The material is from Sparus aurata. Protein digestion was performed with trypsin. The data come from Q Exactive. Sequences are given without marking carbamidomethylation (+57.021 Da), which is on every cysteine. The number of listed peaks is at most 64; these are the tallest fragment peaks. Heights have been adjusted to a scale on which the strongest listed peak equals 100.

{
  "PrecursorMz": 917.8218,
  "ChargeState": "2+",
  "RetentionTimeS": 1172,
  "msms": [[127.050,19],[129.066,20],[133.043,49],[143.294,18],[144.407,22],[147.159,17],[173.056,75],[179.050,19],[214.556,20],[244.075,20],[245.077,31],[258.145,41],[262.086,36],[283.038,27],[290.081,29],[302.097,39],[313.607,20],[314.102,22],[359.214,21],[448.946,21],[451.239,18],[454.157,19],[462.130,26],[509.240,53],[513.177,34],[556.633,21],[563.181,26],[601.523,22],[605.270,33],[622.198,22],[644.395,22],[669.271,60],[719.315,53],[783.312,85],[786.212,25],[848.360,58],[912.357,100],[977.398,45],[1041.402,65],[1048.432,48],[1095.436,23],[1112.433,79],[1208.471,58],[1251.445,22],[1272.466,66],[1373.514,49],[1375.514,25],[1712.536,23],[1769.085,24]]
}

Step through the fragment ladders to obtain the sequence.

Taking the precursor at m/z 917.8218 with its charge of 2+, we get a neutral mass of 1833.629 Da.

y series from the C-terminal end, starting value H2O + H+ (19.018):
y ion 509.240: +490.222 = a gap of unknown composition
y ion 669.271: +160.031 = C(+57.02)
y ion 783.312: +114.041 = N
y ion 912.357: +129.045 = E
y ion 1041.402: +129.045 = E
y ion 1112.433: +71.031 = A
y ion 1272.466: +160.033 = C(+57.02)
y ion 1373.514: +101.048 = T
MH+ exceeds the last y ion by 461.12, corresponding to a gap of unknown composition

b ladder from the N-terminus, baseline proton = 1.007:
b2 173.056: +172.049 = a mass that would fit D + G
b3 302.097: +129.041 = E
b4 462.130: +160.033 = C(+57.02)
b5 563.181: +101.051 = T

Partial sequence: [172.049 Da]ECTCAEENC[490.222 Da].

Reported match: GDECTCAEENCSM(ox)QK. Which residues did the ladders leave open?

- GD: calculated 172.048, observed 172.049
- SM(ox)QK: calculated 490.221, observed 490.222
Calculated mass 1833.627 Da; observed 1833.629 Da.

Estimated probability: 0.99
Fragment assignments: imm(C(cam)) = 133.043, b2 = 173.056, internal CT-H2O = 244.075, internal DE = 245.077, y2-NH3 = 258.145, internal CT = 262.086, internal EC = 290.081, b3 = 302.097, b4 = 462.130, y4 = 509.240, b5 = 563.181, y5-CH4SO = 605.270, y5 = 669.271, y6-CH4SO = 719.315, y6 = 783.312, y7-CH4SO = 848.360, y7 = 912.357, y8-CH4SO = 977.398, y8 = 1041.402, y9-CH4SO = 1048.432, y9 = 1112.433, y10-CH4SO = 1208.471, y10 = 1272.466, y11 = 1373.514